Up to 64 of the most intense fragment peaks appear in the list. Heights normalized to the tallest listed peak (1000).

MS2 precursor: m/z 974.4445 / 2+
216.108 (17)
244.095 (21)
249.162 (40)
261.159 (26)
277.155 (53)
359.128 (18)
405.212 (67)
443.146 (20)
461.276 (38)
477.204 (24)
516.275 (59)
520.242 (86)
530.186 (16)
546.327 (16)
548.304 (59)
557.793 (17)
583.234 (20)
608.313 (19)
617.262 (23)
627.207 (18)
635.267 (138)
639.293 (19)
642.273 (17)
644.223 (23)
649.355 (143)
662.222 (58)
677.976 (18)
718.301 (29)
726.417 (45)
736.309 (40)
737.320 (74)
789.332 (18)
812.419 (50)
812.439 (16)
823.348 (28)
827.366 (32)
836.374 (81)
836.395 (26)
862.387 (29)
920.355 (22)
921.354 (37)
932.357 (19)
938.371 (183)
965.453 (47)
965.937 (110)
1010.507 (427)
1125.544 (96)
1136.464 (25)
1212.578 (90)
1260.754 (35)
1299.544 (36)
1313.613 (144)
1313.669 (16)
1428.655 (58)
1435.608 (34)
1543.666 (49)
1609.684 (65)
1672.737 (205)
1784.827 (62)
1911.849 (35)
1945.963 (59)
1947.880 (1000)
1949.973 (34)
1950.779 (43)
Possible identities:
  YLQDDTSDPTYTSSLGGK (prob. 99%)
Molecular formula: C83H126N20O34; Theoretical neutral mass: 1946.8745 Da; Intensity explained: 75%; Backbone bonds with an ion: 13 of 17; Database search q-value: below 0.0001; Protein's organism: Homo sapiens; Order not fixed by the main ion series: P9-T10, S14-L15, G16-K18
Explained peaks: int. QD 244.095, a2 249.162, y3 261.159, b2 277.155, b3 405.212, y5 461.276, b4 520.242, y6 548.304, b5-H2O 617.262, b5 635.267, y7 649.355, b6-H2O 718.301, b6 736.309, y8 812.419, b7 823.348, y16-H2O++ 827.366, y16++ 836.374, b8-H2O 920.355, b8-NH3 921.354, b8 938.371, precursor-H2O++ 965.453, precursor-NH3++ 965.937, y10 1010.507, y11 1125.544, b10 1136.464, y12 1212.578, b11 1299.544, y13 1313.613, y14 1428.655, y15 1543.666, y17 1784.827, precursor 1947.880

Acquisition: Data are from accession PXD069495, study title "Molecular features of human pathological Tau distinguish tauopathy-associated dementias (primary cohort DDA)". The biological material was derived from Homo sapiens. Sample details: material: cerebral cortex; clinical group: Alzheimer disease; extract: sarkosyl-insoluble fraction. The proteins underwent trypsin digestion. Run on timsTOF Pro.